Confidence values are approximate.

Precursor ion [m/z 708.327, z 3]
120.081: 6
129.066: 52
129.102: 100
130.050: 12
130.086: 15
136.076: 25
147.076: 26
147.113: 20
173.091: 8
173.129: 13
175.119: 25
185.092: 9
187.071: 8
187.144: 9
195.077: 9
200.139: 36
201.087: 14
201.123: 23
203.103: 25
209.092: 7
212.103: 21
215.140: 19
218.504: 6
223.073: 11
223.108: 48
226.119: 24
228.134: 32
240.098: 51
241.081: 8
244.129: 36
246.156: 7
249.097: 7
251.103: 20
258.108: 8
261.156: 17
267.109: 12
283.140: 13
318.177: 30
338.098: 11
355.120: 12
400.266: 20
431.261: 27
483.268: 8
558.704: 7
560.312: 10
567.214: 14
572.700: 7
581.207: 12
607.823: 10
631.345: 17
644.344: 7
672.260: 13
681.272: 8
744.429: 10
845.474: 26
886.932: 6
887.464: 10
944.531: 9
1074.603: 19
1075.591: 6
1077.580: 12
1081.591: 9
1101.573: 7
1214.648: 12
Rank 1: EQDDSSNHEHVTLAELGNK
P(correct): 99%
Modifications: none | Chemical formula: C86H135N27O36 | Calculated monoisotopic mass: 2121.9563 Da | From protein: Phosphoinositide phospholipase C (AA0117_g10765, A0A177DTV1) | Position in protein: 234-252
Marked peaks:
mz,ion
147.113,y1
261.156,y2
318.177,y3
431.261,y4
560.312,y5
631.345,y6
744.429,y7
845.474,y8
944.531,y9
1081.591,y10
258.108,b2
129.102,y1-H2O
130.086,y1-NH3
244.129,y2-NH3
240.098,b2-H2O
241.081,b2-NH3
355.120,b3-H2O
581.207,b10-H2O++
681.272,b12-H2O++

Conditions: Live conidia washed in ammonium bicarbonate, shaved with trypsin for 5 min, filtered and dried; secreted proteins purified by C4 SPE and digested. Nano-RSLC C18 reversed-phase, Q Exactive Plus/HF, positive mode, Top10 DDA with HCD. Recorded for this sample: organism: Alternaria alternata; material: resting conidia. Protease for the digest: trypsin.